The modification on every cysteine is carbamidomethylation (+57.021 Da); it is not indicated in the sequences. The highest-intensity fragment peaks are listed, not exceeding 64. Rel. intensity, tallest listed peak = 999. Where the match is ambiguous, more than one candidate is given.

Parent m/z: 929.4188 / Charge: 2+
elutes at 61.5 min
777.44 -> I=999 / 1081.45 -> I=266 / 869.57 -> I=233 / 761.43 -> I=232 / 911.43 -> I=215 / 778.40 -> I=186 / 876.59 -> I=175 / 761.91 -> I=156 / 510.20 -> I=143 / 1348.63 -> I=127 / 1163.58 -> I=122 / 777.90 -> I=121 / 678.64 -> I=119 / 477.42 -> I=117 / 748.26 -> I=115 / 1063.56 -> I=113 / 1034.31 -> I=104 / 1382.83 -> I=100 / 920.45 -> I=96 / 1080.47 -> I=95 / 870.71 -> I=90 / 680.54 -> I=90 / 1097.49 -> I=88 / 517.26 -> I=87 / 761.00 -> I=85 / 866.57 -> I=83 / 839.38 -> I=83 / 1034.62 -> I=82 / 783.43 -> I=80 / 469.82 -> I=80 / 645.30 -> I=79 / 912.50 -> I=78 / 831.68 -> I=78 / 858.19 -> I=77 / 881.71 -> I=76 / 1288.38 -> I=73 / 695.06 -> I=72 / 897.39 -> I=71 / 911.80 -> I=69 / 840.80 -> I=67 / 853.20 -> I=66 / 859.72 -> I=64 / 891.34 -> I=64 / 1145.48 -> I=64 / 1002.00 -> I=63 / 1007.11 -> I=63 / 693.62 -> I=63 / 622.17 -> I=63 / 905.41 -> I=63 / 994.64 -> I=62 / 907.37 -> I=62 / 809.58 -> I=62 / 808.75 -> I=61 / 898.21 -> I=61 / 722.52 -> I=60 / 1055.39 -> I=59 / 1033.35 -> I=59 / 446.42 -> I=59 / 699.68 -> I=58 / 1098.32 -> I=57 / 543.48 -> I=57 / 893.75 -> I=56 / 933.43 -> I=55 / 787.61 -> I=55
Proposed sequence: LMSESM(ox)ETGVPAVSM(ox)TR (confidence 0.65); else LM(ox)SESMETGVPAVSM(ox)TR (confidence 0.30)
Protein match: AAA domain-containing protein (AB1Y20_020639, A0AB34JVR8); Position in protein: 445-461; Protein's organism: Prymnesium parvum; Observed mass: 1856.823 Da
Peak annotations, taking the likeliest candidate: 777.44: y(7) | 1081.45: b(10) | 876.59: y(8) | 510.20: y(4) | 1348.63: b(13) | 1163.58: y(11) | 920.45: precursor-H2O²⁺ | 680.54: y(6) | 1034.62: y(10) | 897.39: a(8) | 1145.48: y(11)-H2O | 907.37: b(8)-H2O | 933.43: y(9)

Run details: Sample: Prymnesium parvum. Conditions of this sample: strain: 12B1; material: lyophilized cell pellet; extract: tryptic peptides (urea/SDS lysate). Protein digestion was performed with trypsin. Mass spectrometer Orbitrap Fusion, fragmentation CID. Fragment tolerance: 0.5 m/z.